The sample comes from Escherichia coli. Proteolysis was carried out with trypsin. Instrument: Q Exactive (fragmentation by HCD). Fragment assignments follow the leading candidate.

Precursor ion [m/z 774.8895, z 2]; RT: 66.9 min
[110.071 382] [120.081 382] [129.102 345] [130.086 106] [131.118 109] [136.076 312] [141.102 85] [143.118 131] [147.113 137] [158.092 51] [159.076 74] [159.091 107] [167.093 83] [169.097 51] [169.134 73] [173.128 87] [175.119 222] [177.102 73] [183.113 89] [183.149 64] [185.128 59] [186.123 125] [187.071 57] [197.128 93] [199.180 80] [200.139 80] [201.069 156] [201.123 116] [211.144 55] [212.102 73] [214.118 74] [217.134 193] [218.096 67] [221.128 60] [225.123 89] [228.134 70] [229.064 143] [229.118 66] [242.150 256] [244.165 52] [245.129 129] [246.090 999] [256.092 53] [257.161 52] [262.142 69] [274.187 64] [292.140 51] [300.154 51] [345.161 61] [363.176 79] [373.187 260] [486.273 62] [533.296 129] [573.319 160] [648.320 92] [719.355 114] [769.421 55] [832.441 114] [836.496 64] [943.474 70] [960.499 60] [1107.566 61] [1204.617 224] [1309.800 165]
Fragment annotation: 147.11 is y1, 262.14 is y2, 533.30 is y5, 648.32 is y6, 719.36 is y7, 832.44 is y8, 960.50 is y9, 1107.57 is y10, 1204.62 is y11, 246.09 is b2, 345.16 is b3, 129.10 is y1-H2O, 130.09 is y1-NH3, 943.47 is y9-NH3, 229.06 is b2-NH3, 218.10 is a2, 300.15 is int. LAD, 373.19 is int. PFQ, 486.27 is int. PFQL, 120.08 is immonium F
Shortlist:
* MNVPFQLADSALDK (99%)
Monoisotopic mass: 1547.7654 Da; Explained intensity: 43%; Bond coverage: 10 of 13; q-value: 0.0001; Protein's organism: Escherichia coli; Measured neutral mass: 1547.764 Da